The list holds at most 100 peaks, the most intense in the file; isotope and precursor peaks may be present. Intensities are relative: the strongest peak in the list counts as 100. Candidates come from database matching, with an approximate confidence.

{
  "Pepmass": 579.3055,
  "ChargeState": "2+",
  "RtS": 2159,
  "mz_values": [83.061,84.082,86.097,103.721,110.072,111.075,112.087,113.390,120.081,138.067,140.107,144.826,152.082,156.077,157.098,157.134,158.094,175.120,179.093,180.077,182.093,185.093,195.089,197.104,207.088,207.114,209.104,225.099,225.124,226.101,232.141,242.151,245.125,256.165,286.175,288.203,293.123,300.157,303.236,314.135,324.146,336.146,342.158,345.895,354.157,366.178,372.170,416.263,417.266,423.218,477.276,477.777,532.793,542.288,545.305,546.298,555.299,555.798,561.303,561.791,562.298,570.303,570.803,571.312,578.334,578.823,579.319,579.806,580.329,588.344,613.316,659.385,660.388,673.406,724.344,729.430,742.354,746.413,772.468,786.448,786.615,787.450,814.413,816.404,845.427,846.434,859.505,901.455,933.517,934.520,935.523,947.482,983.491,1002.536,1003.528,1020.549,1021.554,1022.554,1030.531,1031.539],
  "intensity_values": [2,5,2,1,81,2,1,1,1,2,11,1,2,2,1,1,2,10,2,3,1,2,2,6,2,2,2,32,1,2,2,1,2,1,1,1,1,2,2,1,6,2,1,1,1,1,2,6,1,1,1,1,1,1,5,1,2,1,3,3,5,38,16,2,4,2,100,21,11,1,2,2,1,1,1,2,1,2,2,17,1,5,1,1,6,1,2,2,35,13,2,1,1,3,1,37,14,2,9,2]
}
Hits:
1. HSFGK[Propionyl]EGK[Propionyl]R 90%
PTMs: propionylation on K5 and propionylation on K8
Chemical formula: C51H80N16O15
Calculated mass: 1156.5989 Da
Precursor mass error: -2.1 ppm
Share of listed intensity explained: 56%
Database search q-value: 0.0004
Protein match: DNA primase large subunit (PRIM2, P49643)
Peaks accounted for: y1 at 175.120, y3 at 416.263, y4 at 545.305, y5 at 729.430, y6 at 786.448, y7 at 933.517, y8 at 1020.549, b2 at 225.099, b3 at 372.170, b5 at 613.316, b6 at 742.354, b8 at 983.491, y1-NH3 at 158.094, y8-H2O at 1002.536, b2-H2O at 207.088, b3-H2O at 354.157, b6-H2O at 724.344, a2 at 197.104, prec-H2O++ at 570.303, int(GK[Propionyl]) at 242.151, imm(H) at 110.072, imm(R-NH3) at 112.087, imm(F) at 120.081, imm(H) isotope at 111.075, b2 isotope at 226.101, y3 isotope at 417.266, prec-H2O++ isotope at 570.803, y6 isotope at 787.450, y7 isotope at 934.520, y7 2nd isotope at 935.523, y8 isotope at 1021.554, y8 2nd isotope at 1022.554

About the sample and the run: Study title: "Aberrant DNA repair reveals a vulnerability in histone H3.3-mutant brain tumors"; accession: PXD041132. Species of origin: Homo sapiens. Experimental condition: strain: U2OS; material: cells (histone gel bands from total extract). The digest was prepared with trypsin. Fragmentation was carried out by HCD, with Q Exactive HF as the instrument.